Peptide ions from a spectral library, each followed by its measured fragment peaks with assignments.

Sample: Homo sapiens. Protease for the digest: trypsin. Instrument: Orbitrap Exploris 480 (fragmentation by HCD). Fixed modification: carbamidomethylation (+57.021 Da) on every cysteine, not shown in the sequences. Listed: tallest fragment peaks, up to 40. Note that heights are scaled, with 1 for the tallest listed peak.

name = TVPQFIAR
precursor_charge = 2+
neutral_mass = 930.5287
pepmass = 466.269
Product m/z	I(rel)	Ion
115.086	0.028
120.081	0.017	imm. F
128.107	0.018
129.102	0.032
130.086	0.015
173.111	0.016
173.128	0.757	a2+
175.118	0.058	y1+
187.144	0.016
196.144	0.018
198.123	0.051	internal PQ-CO
199.085	0.017
200.137	0.014
201.122	0.165	b2+
215.138	0.018
226.118	0.213	internal PQ
227.671	0.015
246.154	0.035	y2+
308.681	0.015
357.698	0.160	y6-NH3++
359.238	0.059	y3+
366.167	0.012
366.212	0.842	y6++
373.186	0.050	internal PQF
386.214	0.027
415.753	0.036
422.167	0.015
506.306	0.453	y4+
534.600	0.019
617.337	0.053	y5-NH3+
620.354	0.023
634.365	0.234	y5+
699.585	0.014
708.370	0.020
713.397	0.021
731.276	0.015
731.415	1.000	y6+
732.255	0.017
800.418	0.020
833.449	0.019
Estimated confidence: confident

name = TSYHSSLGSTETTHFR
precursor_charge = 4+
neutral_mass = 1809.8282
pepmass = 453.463
Product m/z	I(rel)	Ion
110.071	0.116	imm. H
116.071	0.035
133.043	0.061
136.075	0.042	imm. Y
161.092	0.085	a2+
175.118	0.044	y1+
189.086	0.031	b2+
205.097	0.049
233.091	0.110
279.078	0.127
293.112	0.058
296.105	1.000
301.129	0.044
307.073	0.049
312.064	0.031
322.187	0.048	y2+
324.100	0.658
331.173	0.033	y5++
362.135	0.044
386.689	0.039	y6-H2O++
388.158	0.037	internal SYH
425.146	0.033
435.132	0.099
436.119	0.061
437.211	0.032	y7-H2O++
446.217	0.059	y7++
459.246	0.076	y3+
481.232	0.037
487.234	0.056	y13+++
489.736	0.046	y8++
490.779	0.081
518.244	0.102	y9++
560.294	0.078	y4+
570.595	0.039	y15+++
645.258	0.033	b6-H2O+
661.339	0.165	y5+
661.815	0.032	y12++
790.380	0.081	y6+
891.435	0.046	y7+
1035.479	0.043	y9+
Estimated confidence: confident

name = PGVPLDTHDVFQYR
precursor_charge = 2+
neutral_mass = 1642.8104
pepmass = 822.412
Product m/z	I(rel)	Ion
155.081	0.227	b2+
161.679	0.032
175.118	0.033	y1+
177.125	0.031
186.423	0.032
226.154	0.049	a3+
227.677	0.101
254.151	0.099	b3+
326.172	0.067	internal PLD
579.311	0.052	b6+
590.774	0.095	y9++
647.313	0.046	y10++
686.836	0.045	y11-H2O++
695.839	1.000	y11++
712.376	0.075	y5+
745.378	0.085	y12++
813.397	0.044	p-H2O++
827.404	0.120	y6+
964.463	0.076	y7+
965.479	0.037
1065.522	0.148	y8+
1066.504	0.074
1180.539	0.130	y9+
1293.621	0.051	y10+
1382.031	0.032
1390.667	0.328	y11+
Estimated confidence: confident